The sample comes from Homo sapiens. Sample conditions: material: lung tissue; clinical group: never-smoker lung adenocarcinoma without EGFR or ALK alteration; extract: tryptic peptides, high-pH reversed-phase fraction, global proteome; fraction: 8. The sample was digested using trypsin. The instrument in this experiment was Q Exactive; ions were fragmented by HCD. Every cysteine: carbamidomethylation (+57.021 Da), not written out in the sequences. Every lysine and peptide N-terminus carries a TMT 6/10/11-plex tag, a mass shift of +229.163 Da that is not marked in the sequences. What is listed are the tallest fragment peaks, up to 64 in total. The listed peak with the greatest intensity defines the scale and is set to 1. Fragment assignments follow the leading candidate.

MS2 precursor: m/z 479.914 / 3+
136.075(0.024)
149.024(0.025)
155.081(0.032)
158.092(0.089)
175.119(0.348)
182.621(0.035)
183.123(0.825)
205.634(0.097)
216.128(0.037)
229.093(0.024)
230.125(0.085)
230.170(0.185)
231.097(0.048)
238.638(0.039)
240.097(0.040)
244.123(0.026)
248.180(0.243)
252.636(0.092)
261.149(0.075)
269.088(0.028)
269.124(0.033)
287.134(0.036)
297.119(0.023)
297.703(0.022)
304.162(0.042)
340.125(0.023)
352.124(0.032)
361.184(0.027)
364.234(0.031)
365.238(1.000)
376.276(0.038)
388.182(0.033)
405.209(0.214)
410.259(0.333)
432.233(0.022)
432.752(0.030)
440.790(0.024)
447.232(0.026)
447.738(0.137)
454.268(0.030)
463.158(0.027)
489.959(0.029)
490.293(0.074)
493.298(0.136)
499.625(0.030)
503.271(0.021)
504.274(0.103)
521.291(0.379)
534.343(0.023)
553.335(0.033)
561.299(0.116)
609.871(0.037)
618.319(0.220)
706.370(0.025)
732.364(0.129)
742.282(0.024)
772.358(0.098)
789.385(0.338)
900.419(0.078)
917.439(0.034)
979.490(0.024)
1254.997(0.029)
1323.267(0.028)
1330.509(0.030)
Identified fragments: 175.119 y1 +R, 304.162 y2 +E, 405.209 y3 +T, 504.274 y4 +V, 561.299 y5 +G, 618.319 y6 +G, 732.364 y7 +N, 789.385 y8 +G, 917.439 y9 +Q, 521.291 b2 +YQ, 706.370 b4 +QG, 158.092 y1-17, 287.134 y2-17, 388.182 y3-17, 772.358 y8-17, 900.419 y9-17, 365.238 a1, 493.298 a2, 229.093 GNG internal, 231.097 TE internal, 136.075 imm(Y), 230.170 whole tag
Candidate: YQQGNGGVTER 99%
Elemental formula: C57[13C]4H97N18[15N]O21
Calculated monoisotopic mass: 1436.7211 Da
Matched intensity: 56%
Order not fixed by the main ion series: Y1-Q2